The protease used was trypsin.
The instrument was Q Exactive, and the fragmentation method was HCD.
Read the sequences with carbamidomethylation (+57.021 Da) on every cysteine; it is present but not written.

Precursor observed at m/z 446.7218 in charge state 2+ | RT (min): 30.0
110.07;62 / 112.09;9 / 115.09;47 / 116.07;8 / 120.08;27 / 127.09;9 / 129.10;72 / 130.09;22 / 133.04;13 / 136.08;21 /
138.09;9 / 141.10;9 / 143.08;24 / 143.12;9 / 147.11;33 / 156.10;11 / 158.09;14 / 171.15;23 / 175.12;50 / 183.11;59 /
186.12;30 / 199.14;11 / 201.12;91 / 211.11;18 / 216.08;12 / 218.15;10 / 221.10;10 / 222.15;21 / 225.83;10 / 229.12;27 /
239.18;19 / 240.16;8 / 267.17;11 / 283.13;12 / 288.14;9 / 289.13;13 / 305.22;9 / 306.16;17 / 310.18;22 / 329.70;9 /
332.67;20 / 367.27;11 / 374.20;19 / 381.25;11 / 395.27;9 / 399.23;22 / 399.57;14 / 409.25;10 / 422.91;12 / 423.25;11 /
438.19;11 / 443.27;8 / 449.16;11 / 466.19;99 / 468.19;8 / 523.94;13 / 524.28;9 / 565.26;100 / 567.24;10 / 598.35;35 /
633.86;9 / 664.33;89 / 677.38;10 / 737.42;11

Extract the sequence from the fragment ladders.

Converting the precursor at m/z 446.7218 (2+) to neutral mass gives 891.429 Da.

y-ion series, C-terminus onward, starting at 19.018 (water plus a proton):
y1 175.12: +156.10 = R
y2 306.16: +131.04 = M
y3 466.19: +160.03 = C(+57.02)
y4 565.26: +99.07 = V
y5 664.33: +99.07 = V
MH+ - last y ion: 228.11 = maybe D + L/I, or E + V, or M + P; order not shown

Result: {228.11}VVCMR, incomplete where a mass is shown.

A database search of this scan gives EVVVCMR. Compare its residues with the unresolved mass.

228.11: EV, 228.111 by calculation
The peptide's calculated mass is 891.431 Da.

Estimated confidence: confident, 99%
Assignments: 175.12 (y1+) | 306.16 (y2+) | 466.19 (y3+) | 565.26 (y4+) | 283.13 (y4++) | 664.33 (y5+) | 332.67 (y5++) | 229.12 (b2+) | 158.09 (y1-NH3+) | 289.13 (y2-NH3+) | 449.16 (y3-NH3+) | 211.11 (b2-H2O+) | 310.18 (b3-H2O+) | 409.25 (b4-H2O+) | 201.12 (a2+) | 171.15 (internal-VV-CO) | 199.14 (internal-VV) | 112.09 (immonium R-NH3) | 133.04 (immonium C(cam))